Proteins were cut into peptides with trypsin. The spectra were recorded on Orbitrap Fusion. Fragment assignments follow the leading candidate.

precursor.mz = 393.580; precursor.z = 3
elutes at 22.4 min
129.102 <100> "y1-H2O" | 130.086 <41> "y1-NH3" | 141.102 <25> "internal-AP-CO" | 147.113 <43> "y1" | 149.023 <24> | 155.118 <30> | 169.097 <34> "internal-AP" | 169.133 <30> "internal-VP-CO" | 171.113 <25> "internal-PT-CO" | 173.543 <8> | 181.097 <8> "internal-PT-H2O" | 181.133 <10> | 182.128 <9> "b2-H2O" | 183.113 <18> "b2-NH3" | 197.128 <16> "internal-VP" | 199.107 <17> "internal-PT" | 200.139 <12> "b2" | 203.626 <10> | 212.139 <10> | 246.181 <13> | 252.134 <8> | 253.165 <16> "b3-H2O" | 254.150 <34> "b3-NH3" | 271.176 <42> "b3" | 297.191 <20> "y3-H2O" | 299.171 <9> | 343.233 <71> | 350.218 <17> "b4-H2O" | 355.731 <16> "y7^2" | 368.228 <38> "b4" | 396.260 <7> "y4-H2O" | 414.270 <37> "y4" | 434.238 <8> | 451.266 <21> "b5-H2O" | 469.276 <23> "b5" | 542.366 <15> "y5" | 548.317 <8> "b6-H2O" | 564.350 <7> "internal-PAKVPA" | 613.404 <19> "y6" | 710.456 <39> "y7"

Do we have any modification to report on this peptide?
No, none.

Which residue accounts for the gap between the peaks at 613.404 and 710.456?
It works out to 97.052, which fits proline (P) (residue mass 97.053).

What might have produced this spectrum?
1. KAAPTPAKVPAK - almost certain

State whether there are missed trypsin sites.
The enzyme failed to cut after K1 and K8, giving a count of 2.